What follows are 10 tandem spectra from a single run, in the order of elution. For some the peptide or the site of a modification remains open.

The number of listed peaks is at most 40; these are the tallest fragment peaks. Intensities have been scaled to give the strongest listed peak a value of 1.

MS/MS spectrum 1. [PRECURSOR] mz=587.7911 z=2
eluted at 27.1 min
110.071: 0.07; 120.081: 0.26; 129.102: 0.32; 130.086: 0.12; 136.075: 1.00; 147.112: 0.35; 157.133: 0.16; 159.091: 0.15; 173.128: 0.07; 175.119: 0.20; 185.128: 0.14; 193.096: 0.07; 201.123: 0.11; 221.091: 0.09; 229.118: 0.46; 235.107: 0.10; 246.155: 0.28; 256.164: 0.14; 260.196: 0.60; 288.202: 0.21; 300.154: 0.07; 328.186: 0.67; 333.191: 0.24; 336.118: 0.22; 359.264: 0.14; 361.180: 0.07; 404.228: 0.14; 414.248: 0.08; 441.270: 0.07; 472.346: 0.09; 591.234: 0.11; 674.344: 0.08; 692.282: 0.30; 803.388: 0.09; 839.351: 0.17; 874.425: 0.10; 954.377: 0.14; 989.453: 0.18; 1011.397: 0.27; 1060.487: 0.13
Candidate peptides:
* IADAEEELQR at M+1 (prob. 90%)
Labelled peaks: y(1) 175.119; y(8) 989.453; a(2) 157.133; b(2) 185.128; y(9) 1060.487; y(7) 874.425; y(6) 803.388; y(5) 674.344; b(3) 300.154

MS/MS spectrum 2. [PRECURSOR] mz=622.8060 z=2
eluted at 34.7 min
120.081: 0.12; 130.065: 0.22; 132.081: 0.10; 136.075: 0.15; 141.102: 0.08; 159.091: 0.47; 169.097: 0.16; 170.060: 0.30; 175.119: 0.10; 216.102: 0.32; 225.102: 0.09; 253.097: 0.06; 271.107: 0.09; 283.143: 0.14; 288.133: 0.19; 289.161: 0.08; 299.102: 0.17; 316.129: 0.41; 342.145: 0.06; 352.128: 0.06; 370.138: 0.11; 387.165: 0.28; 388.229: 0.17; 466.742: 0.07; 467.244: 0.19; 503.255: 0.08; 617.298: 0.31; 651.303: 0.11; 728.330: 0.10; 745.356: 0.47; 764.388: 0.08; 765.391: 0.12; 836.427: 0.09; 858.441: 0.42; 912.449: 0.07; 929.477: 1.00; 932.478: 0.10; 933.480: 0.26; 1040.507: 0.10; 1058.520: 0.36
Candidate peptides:
* WEALQNDVNR (prob. 75%)
Labelled peaks: y(8) 929.477; y(6) 745.356; imm(W) 159.091; y(7) 858.441; b(2) 316.129; y(9) 1058.520; y(5) 617.298; b(3) 387.165; a(2) 288.133; y(3) 388.229; y(1) 175.119; y(6)-NH3 728.330; y(9)-H2O 1040.507; y(4) 503.255; y(2) 289.161; y(8)-NH3 912.449

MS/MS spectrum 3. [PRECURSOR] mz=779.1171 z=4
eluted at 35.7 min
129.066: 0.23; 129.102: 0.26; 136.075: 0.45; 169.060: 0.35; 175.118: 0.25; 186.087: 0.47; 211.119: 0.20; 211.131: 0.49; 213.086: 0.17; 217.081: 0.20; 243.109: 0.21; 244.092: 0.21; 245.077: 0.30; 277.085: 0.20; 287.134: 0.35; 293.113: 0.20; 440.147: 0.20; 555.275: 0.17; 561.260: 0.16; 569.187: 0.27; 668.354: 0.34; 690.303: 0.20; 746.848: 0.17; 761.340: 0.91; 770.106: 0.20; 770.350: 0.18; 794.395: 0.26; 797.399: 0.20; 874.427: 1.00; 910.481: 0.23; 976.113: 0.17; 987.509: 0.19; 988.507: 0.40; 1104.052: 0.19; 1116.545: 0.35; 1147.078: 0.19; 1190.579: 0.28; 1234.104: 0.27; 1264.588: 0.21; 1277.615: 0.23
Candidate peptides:
* GQGADESSSSSSNTTHQNAINKLELYSGTK at M+2 (prob. 85%)
Labelled peaks: b(2) 186.087; imm(Y) 136.075; b(2)-NH3 169.060; y(6) 668.354; y(22)²⁺ 1190.579; y(23)²⁺ 1234.104; y(1)-H2O 129.102; y(24)²⁺ 1277.615; y(8) 910.481; b(3) 243.109; GAD internal 244.092; y(7) 797.399; y(21)²⁺ 1147.078; y(28)³⁺ 976.113; y(5) 555.275

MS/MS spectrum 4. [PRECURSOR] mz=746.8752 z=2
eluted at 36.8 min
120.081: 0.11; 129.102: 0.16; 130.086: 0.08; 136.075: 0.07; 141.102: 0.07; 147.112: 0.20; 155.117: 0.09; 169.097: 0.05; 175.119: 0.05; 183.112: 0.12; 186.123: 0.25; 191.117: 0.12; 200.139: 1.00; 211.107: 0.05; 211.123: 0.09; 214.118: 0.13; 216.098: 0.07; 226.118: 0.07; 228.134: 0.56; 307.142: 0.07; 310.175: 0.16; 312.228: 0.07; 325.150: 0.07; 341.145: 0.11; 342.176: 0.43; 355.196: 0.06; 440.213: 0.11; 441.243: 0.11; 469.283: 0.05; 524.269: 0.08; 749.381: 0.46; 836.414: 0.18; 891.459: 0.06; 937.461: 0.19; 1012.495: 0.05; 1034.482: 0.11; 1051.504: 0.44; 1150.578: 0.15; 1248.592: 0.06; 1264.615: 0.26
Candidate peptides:
* NINVNTSPQDVYK at M+1 (prob. 99%)
Labelled peaks: a(2) 200.139; b(2) 228.134; y(6) 749.381; y(9) 1051.504; b(3) 342.176; y(11) 1264.615; NV-CO internal 186.123; y(1) 147.112; y(8) 937.461; y(7) 836.414; y(2) 310.175; y(1)-H2O 129.102; y(10) 1150.578; NV internal 214.118; PQD internal 341.145; b(4) 441.243; y(9)-NH3 1034.482; PQDV internal 440.213; y(4) 524.269; y(1)-NH3 130.086; b(3)-NH3 325.150; imm(Y) 136.075; NT internal 216.098; PQ internal 226.118; b(2)-NH3 211.107

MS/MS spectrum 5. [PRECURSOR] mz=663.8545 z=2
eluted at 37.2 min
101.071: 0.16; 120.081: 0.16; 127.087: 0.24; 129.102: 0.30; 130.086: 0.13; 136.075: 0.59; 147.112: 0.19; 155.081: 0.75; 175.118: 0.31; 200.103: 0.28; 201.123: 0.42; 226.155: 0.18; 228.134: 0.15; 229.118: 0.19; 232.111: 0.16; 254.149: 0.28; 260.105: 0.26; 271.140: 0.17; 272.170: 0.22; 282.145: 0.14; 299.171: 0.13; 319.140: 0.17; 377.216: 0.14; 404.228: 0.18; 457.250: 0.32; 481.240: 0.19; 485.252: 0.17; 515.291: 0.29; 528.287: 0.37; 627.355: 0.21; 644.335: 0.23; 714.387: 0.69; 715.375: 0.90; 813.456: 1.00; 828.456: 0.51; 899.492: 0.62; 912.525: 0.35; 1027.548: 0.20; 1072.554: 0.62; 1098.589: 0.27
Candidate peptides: no reliable match

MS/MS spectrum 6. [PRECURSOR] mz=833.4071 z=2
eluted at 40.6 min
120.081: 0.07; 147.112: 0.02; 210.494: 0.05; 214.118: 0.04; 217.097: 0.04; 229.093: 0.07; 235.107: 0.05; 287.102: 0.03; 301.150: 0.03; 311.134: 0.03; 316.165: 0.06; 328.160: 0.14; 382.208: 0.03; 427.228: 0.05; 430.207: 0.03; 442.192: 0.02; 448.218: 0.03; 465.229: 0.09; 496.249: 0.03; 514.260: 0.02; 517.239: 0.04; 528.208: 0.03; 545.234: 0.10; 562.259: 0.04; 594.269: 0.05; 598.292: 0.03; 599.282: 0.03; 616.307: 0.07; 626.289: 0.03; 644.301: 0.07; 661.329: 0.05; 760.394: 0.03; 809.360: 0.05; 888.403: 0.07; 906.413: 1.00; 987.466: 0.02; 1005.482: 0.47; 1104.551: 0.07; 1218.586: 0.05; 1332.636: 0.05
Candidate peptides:
* FSVNNVVPSQEGSSSK (prob. 99%)
Precursor mass error: -0.6 ppm
Labelled peaks: y(9) 906.413; y(10) 1005.482; VNN internal 328.160; b(5)-NH3 545.234; y(5) 465.229; y(11) 1104.551; y(9)-H2O 888.403; b(6)-NH3 644.301; NN internal 229.093; imm(F) 120.081; b(3)-H2O 316.165; y(12) 1218.586; y(6) 594.269; b(6) 661.329; b(2) 235.107; y(8) 809.360; VNNV internal 427.228; y(13) 1332.636; VN internal 214.118; b(2)-H2O 217.097; b(5) 562.259; SVN internal 301.150; b(4) 448.218; b(4)-H2O 430.207; b(7) 760.394; y(10)-H2O 987.466; PSQE internal 442.192; y(1) 147.112

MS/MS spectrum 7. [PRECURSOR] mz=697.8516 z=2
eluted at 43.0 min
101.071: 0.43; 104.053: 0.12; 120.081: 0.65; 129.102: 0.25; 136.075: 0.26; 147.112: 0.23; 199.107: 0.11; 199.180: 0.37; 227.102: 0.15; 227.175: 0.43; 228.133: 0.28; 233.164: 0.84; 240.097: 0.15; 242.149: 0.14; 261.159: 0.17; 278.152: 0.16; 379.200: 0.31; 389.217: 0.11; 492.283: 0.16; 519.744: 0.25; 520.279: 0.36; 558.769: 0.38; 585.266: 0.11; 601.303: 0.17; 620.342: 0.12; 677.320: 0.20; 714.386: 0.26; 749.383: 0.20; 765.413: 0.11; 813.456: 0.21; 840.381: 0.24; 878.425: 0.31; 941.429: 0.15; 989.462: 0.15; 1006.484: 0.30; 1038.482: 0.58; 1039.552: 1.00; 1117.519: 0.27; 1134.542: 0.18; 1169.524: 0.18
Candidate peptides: not identified

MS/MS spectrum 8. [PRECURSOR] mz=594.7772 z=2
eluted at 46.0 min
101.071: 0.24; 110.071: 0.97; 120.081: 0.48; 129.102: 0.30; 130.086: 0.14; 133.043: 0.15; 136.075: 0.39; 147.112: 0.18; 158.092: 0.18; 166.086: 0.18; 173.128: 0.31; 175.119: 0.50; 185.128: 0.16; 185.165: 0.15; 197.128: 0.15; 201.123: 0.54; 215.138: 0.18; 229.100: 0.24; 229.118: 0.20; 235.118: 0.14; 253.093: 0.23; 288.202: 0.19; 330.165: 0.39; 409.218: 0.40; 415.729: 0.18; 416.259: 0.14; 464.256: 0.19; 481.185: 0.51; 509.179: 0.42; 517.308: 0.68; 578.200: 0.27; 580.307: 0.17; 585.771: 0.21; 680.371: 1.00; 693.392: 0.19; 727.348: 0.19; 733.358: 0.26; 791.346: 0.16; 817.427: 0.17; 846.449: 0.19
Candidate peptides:
* C[Pyro-carbamidomethyl]IDHYTQLR (prob. 70%)
Labelled peaks: y(5) 680.371; imm(H) 110.071; y(4) 517.308; ID-CO internal 201.123; a(4) 481.185; y(1) 175.119; b(4) 509.179; y(6)²⁺ 409.218; imm(Y) 136.075; a(2) 229.100; imm(Q) 101.071; DH internal 253.093; prec-H2O²⁺ 585.771; ID internal 229.118; y(2) 288.202; y(1)-NH3 158.092; y(6) 817.427; y(3) 416.259

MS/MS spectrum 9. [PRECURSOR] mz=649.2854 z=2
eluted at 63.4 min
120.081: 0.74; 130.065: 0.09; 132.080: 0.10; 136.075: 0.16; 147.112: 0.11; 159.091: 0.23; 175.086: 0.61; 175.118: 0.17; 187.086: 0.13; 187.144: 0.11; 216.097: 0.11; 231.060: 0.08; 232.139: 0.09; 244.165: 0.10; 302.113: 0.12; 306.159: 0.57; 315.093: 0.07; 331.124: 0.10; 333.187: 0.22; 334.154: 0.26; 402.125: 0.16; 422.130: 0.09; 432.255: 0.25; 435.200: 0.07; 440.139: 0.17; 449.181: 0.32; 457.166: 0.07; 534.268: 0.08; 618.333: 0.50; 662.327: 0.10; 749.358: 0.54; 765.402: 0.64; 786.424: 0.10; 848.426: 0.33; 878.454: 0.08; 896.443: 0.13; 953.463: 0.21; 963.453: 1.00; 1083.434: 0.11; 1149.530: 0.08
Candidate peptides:
* DN[Deamidated]NGMFWVTGR (prob. 95%)
Precursor mass error: +0.4 ppm
Labelled peaks: imm(F) 120.081; y(6) 765.402; y(5) 618.333; y(4) 432.255; imm(W) 159.091; y(3) 333.187; y(8) 953.463; y(1) 175.118; b(4) 402.125; y(7) 896.443; y(2) 232.139; b(2) 231.060; FWVT internal 534.268

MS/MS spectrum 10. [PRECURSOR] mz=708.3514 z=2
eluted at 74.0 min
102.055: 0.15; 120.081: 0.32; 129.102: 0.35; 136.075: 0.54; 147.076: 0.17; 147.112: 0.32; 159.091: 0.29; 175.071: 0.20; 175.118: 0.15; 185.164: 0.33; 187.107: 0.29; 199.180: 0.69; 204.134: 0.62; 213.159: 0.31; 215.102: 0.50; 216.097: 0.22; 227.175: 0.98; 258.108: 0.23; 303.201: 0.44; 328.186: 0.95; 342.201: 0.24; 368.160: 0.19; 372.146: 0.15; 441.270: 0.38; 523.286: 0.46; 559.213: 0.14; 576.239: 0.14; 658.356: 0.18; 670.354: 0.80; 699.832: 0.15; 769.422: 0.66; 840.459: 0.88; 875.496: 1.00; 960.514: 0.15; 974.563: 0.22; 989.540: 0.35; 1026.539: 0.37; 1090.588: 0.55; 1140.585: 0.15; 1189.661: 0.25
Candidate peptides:
* SSTNWAVFGYVGK (prob. 75%)
Labelled peaks: y(8) 840.459; y(6) 670.354; y(7) 769.422; y(2) 204.134; imm(Y) 136.075; y(5) 523.286; y(3) 303.201; y(9) 1026.539; y(1)-H2O 129.102; imm(F) 120.081; y(1) 147.112; y(2)-NH3 187.107; imm(W) 159.091; b(3)-H2O 258.108; TN internal 216.097; b(2) 175.071; FGY internal 368.160; a(2) 147.076; y(10) 1140.585; b(4)-H2O 372.146; prec-NH3²⁺ 699.832; b(5) 576.239; b(5)-NH3 559.213

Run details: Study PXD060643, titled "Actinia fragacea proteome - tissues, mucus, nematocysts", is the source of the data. The material is from Actinia fragacea. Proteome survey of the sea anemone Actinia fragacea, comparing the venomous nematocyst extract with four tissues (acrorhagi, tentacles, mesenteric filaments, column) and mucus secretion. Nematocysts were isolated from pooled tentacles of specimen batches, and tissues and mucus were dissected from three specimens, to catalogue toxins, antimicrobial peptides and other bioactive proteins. Experimental condition: material: nematocysts; extract: SDT buffer protein extract, trypsin digest. Protease used: trypsin. Source instrument: Q Exactive HF.